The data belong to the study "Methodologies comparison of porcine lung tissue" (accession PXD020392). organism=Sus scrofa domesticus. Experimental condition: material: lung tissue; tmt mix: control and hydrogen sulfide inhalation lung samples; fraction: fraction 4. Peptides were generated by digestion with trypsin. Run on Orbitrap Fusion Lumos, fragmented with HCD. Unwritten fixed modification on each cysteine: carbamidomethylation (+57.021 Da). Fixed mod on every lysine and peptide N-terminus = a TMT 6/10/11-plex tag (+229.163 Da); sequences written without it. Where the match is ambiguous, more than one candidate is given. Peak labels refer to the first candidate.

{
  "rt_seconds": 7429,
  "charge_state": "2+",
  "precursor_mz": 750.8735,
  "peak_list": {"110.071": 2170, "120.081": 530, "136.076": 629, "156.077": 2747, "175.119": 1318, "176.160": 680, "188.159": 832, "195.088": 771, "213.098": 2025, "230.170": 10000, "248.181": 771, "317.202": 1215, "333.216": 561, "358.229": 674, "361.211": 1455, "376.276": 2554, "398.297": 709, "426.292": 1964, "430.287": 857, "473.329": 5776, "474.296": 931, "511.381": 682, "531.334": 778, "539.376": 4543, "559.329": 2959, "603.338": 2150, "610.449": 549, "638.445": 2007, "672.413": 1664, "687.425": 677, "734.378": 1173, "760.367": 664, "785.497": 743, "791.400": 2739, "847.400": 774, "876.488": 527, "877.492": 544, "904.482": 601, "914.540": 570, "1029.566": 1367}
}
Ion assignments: 156.08: y(1) +H, 213.10: y(2) +G, 361.21: b(1) +M, 474.30: b(2) +L, 603.34: b(3) +E, 734.38: b(4) +M, 791.40: b(5) +G, 904.48: b(6) +I, 195.09: y(2)-H2O, 333.22: a(1), 876.49: a(6), 110.07: imm H, 230.17: intact tag, 877.49: a(6) iso1
Proposed peptide: MLEMGITGPEGH
Estimated probability: 99%
Theoretical neutral mass: 1499.7315 Da | Error: +0.6 ppm | Share of listed intensity explained: 44% | Cleavages seen: 8 of 11 | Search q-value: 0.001 | Termini: one end was not made by the enzyme | Order not shown by the fragments: T7-E10